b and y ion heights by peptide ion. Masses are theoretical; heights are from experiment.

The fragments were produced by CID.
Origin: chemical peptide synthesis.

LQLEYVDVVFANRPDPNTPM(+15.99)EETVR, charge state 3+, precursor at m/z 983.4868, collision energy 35
355.2340 (3%) (b3),
439.2078 (1%) (y7++),
484.2766 (3%) (b4),
489.7317 (1%) (y8++),
546.7531 (2%) (y9++),
595.2795 (3%) (y10++),
633.3203 (3%) (y5),
647.3399 (6%) (b5),
701.3194 (7%) (y12++),
746.4083 (7%) (b6),
774.4145 (6%) (b13++),
779.3699 (7%) (y13++),
780.3557 (3%) (y6),
822.9409 (2%) (b14++),
836.3914 (16%) (y14++),
861.4352 (6%) (b7),
871.9100 (20%) (y15++),
877.4084 (8%) (y7),
880.4543 (5%) (b15++),
945.4442 (46%) (y16++),
960.5037 (9%) (b8),
994.9784 (8%) (y17++),
1036.5260 (3%) (b18++),
1044.5126 (13%) (y18++),
1059.5721 (11%) (b9),
1085.0524 (2%) (b19++),
1092.4990 (4%) (y9),
1102.0260 (38%) (y19++),
1151.5603 (39%) (y20++),
1158.5701 (3%) (b20++),
1189.5518 (25%) (y10),
1206.6405 (14%) (b10),
1233.0919 (41%) (y21++),
1277.6776 (5%) (b11),
1287.6127 (7%) (b22++),
1297.6132 (40%) (y22++),
1304.5787 (3%) (y11),
1338.1365 (3%) (b23++),
1354.1553 (100%) (y23++),
1387.6708 (5%) (b24++),
1391.7206 (3%) (b12),
1401.6315 (7%) (y12),
1418.1846 (2%) (y24++),
1557.7325 (1%) (y13)

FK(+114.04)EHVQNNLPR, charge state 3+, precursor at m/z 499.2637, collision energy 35
175.1190 (6%) (y1),
250.1530 (2%) (y4++),
260.1317 (1%) (b3++),
272.1717 (45%) (y2),
307.1745 (3%) (y5++),
328.6612 (16%) (b4++),
371.2037 (18%) (y6++),
378.1954 (23%) (b5++),
385.2558 (28%) (y3),
390.2136 (23%) (b2),
420.7379 (33%) (y7++),
442.2247 (65%) (b6++),
489.2674 (34%) (y8++),
519.2562 (10%) (b3),
553.7887 (60%) (y9++),
556.2676 (23%) (b8++),
613.3416 (100%) (y5),
656.3151 (67%) (b4),
661.3360 (3%) (b10++),
674.8577 (65%) (y10++),
741.4002 (52%) (y6),
755.3835 (22%) (b5),
840.4686 (13%) (y7),
883.4421 (3%) (b6)

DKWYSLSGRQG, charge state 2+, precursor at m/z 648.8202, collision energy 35
244.1292 (12%) (b2),
340.6556 (1%) (b5++),
360.1990 (3%) (y3),
417.2205 (19%) (y4),
430.2085 (30%) (b3),
434.2196 (1%) (y8++),
469.2243 (1%) (b8++),
504.2525 (41%) (y5),
527.2593 (3%) (y9++),
547.2749 (5%) (b9++),
591.3067 (52%) (y10++),
593.2719 (26%) (b4),
611.3042 (19%) (b10++),
617.3365 (27%) (y6),
680.3038 (6%) (b5),
704.3686 (67%) (y7),
793.3879 (14%) (b6),
867.4319 (100%) (y8),
880.4199 (6%) (b7),
937.4414 (2%) (b8),
1053.5112 (67%) (y9),
1093.5425 (6%) (b9)

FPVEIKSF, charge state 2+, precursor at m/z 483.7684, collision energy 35
166.0863 (5%) (y1),
245.1284 (16%) (b2),
253.1183 (14%) (y2),
344.1969 (6%) (b3),
357.7129 (1%) (b6++),
361.7078 (5%) (y6++),
381.2133 (6%) (y3),
401.2289 (10%) (b7++),
410.2342 (100%) (y7++),
473.2395 (9%) (b4),
494.2973 (16%) (y4),
586.3235 (8%) (b5),
623.3399 (20%) (y5),
714.4185 (15%) (b6),
722.4083 (46%) (y6),
801.4505 (3%) (b7),
819.4611 (9%) (y7)

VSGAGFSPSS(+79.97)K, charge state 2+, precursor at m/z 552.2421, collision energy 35
187.1077 (9%) (b2),
244.1292 (8%) (b3),
293.1176 (2%) (y5++),
314.1112 (2%) (y2),
315.1663 (12%) (b4),
366.6518 (1%) (y6++),
372.1878 (7%) (b5),
401.1432 (1%) (y3),
430.6811 (6%) (y8++),
459.1919 (29%) (y9++),
498.1960 (5%) (y4),
502.7079 (100%) (y10++),
519.2562 (13%) (b6),
585.2280 (19%) (y5),
732.2964 (12%) (y6),
789.3179 (41%) (y7),
790.3730 (15%) (b9),
860.3550 (14%) (y8),
917.3765 (33%) (y9),
957.3713 (5%) (b10),
1004.4084 (7%) (y10)

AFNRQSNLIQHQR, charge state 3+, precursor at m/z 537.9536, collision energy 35
175.1190 (6%) (y1),
219.1128 (3%) (b2),
220.6219 (4%) (y3++),
284.6512 (2%) (y4++),
303.1775 (15%) (y2),
341.1932 (9%) (y5++),
352.6774 (1%) (b6++),
397.7352 (8%) (y6++),
409.6988 (7%) (b7++),
440.2365 (42%) (y3),
454.7567 (3%) (y7++),
466.2408 (37%) (b8++),
489.2568 (5%) (b4),
498.2727 (5%) (y8++),
522.7829 (12%) (b9++),
562.3020 (2%) (y9++),
568.2950 (100%) (y4),
586.8122 (3%) (b10++),
617.3154 (7%) (b5),
640.3525 (4%) (y10++),
655.3416 (10%) (b11++),
681.3791 (37%) (y5),
697.3740 (28%) (y11++),
704.3475 (4%) (b6),
719.3709 (24%) (b12++),
770.9082 (2%) (y12++),
794.4631 (6%) (y6),
818.3904 (17%) (b7),
931.4744 (33%) (b8),
1044.5585 (8%) (b9),
1172.6171 (4%) (b10)

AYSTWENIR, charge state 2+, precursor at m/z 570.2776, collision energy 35
175.1190 (3%) (y1),
235.1077 (22%) (b2),
288.2030 (5%) (y2),
322.1397 (10%) (b3),
359.1876 (5%) (y5++),
402.2459 (17%) (y3),
423.1874 (3%) (b4),
453.2274 (17%) (y7++),
531.2885 (37%) (y4),
534.7591 (8%) (y8++),
609.2667 (10%) (b5),
717.3679 (46%) (y5),
738.3093 (5%) (b6),
818.4155 (31%) (y6),
852.3522 (2%) (b7),
905.4476 (100%) (y7),
965.4363 (5%) (b8)

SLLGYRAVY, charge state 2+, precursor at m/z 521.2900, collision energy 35
182.0812 (37%) (y1),
201.1234 (28%) (b2),
281.1496 (5%) (y2),
314.2074 (20%) (b3),
352.1867 (2%) (y3),
371.2289 (7%) (b4),
381.2189 (4%) (b7++),
421.2320 (83%) (y7++),
430.7531 (49%) (b8++),
477.7740 (1%) (y8++),
508.2878 (9%) (y4),
534.2922 (3%) (b5),
671.3511 (16%) (y5),
690.3933 (6%) (b6),
728.3726 (66%) (y6),
761.4304 (11%) (b7),
841.4567 (58%) (y7),
860.4988 (100%) (b8)

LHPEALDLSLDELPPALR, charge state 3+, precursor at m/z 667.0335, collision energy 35
277.1765 (9%) (y5++),
445.2425 (1%) (b8++),
456.2929 (4%) (y4),
488.7585 (2%) (b9++),
545.3006 (2%) (b10++),
553.3456 (83%) (y5),
555.8113 (3%) (y10++),
602.8140 (9%) (b11++),
723.8774 (100%) (b13++),
772.4037 (2%) (b14++),
776.3937 (2%) (b7),
795.4723 (3%) (y7),
856.4487 (2%) (b16++),
874.9751 (2%) (y16++),
889.4778 (2%) (b8),
910.4993 (6%) (y8),
912.9907 (2%) (b17++),
976.5098 (3%) (b9),
1089.5939 (1%) (b10),
1333.6635 (2%) (b12),
1446.7474 (3%) (b13)

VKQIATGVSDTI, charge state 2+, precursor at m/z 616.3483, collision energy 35
228.1707 (6%) (b2),
233.1496 (11%) (y2),
348.1765 (4%) (y3),
349.7134 (1%) (b7++),
356.2292 (7%) (b3),
399.2476 (13%) (b8++),
435.2086 (21%) (y4),
442.7636 (7%) (b9++),
469.3133 (47%) (b4),
500.2771 (8%) (b10++),
534.2770 (15%) (y5),
540.3504 (63%) (b5),
550.8010 (45%) (b11++),
566.8140 (20%) (y11++),
591.2985 (48%) (y6),
641.3981 (38%) (b6),
692.3461 (64%) (y7),
698.4196 (16%) (b7),
763.3832 (55%) (y8),
797.4880 (100%) (b8),
876.4673 (9%) (y9),
884.5200 (13%) (b9),
999.5469 (18%) (b10),
1004.5259 (13%) (y10),
1100.5946 (7%) (b11)